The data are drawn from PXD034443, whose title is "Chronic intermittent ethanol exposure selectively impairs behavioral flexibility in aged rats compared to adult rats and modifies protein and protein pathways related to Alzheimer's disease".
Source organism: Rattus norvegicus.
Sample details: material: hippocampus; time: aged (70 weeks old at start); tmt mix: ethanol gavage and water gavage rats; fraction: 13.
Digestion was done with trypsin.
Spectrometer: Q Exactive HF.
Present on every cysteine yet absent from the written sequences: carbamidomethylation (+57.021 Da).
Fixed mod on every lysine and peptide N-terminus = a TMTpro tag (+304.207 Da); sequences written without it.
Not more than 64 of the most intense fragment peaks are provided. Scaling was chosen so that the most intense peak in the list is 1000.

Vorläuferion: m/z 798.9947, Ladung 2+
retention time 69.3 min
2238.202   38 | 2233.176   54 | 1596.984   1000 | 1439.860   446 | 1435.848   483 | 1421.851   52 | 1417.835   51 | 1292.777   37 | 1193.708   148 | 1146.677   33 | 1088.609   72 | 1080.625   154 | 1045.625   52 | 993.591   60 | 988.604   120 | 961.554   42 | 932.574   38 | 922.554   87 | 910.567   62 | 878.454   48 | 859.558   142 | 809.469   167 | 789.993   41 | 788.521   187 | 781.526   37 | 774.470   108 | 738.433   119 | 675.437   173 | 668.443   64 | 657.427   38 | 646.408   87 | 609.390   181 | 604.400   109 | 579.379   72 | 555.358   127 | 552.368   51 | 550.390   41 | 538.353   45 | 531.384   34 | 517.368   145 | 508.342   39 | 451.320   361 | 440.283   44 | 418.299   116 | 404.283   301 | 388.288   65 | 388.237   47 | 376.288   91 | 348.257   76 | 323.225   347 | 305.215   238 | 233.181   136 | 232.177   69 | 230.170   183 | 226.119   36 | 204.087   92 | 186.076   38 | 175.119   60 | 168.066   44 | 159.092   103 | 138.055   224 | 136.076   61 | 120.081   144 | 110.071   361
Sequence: VISALAEGTK
Certainty: 99%
Next best: nothing close
PTMs: only the fixed ones; Calculated mass: 1595.9744 Da; Precursor error: +0.3 ppm; Intensity explained: 48%; Observed mass: 1595.975 Da; Specificity: one end was not made by the enzyme
Explained peaks: whole tag 305.22, a1 376.29, b1 404.28, y1 451.32, b2 517.37, y2 552.37, b3 604.40, y3 609.39, b4-H2O 657.43, b4 675.44, y4 738.43, b5 788.52, p-H2O²⁺ 789.99, y5 809.47, b6 859.56, y6 922.55, b7 988.60, y7 993.59, b8 1045.63, y8 1080.63, b9 1146.68, y9 1193.71, p 1596.98